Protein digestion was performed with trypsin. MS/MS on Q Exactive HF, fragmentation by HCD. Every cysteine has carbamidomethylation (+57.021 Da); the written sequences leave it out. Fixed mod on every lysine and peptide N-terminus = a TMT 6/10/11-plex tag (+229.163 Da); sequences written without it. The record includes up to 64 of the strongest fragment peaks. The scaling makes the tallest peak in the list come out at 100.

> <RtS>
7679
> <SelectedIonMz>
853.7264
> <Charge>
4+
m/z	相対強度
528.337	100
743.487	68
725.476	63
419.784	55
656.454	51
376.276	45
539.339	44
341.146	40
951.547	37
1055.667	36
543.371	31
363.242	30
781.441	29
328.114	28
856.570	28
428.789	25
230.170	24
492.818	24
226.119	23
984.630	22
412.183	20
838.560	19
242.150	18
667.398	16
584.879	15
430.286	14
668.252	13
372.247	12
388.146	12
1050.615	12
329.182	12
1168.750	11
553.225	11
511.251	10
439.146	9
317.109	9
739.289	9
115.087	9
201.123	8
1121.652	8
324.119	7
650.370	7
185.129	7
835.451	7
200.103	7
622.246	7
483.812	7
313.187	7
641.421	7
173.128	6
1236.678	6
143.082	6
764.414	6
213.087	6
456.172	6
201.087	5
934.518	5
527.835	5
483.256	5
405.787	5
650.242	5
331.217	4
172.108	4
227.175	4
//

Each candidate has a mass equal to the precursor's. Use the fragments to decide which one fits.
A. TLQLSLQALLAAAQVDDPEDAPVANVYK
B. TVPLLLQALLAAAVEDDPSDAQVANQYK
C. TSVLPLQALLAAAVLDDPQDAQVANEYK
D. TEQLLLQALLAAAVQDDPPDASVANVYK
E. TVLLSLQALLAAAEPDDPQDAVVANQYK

E, peptide TVLLSLQALLAAAEPDDPQDAVVANQYK. b and y ions matched to peaks: 3 for A, 7 for B, 3 for C, 3 for D and 17 for E.

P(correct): 99%
Labelled peaks: {"internal AA-CO": 115.087, "internal AA": 143.082, "internal QA-CO": 172.108, "internal LS-CO": 173.128, "internal AL": 185.129, "internal QA": 200.103, "internal AE": 201.087, "internal LS": 201.123, "internal PD": 213.087, "internal PQ": 226.119, "internal LL": 227.175, "cleaved tag": 230.170, "internal LQ": 242.150, "internal LQA": 313.187, "internal PDD": 328.114, "internal SLQ": 329.182, "b1": 331.217, "internal DPQ": 341.146, "y1": 376.276, "internal PQDA": 412.183, "b2": 430.286, "internal DDPQ": 456.172, "internal PQDAV": 511.251, "y2": 539.339, "b3": 543.371, "internal PDDPQ": 553.225, "y3-NH3": 650.370, "b4": 656.454, "y3": 667.398, "internal PDDPQD": 668.252, "b5-H2O": 725.476, "b5": 743.487, "y4-NH3": 764.414, "y4": 781.441, "y5-NH3": 835.451, "b6-H2O": 838.560, "b6": 856.570, "y6-NH3": 934.518, "y6": 951.547, "b7": 984.630, "y7": 1050.615, "b8": 1055.667, "y8": 1121.652, "b9": 1168.750, "y9": 1236.678}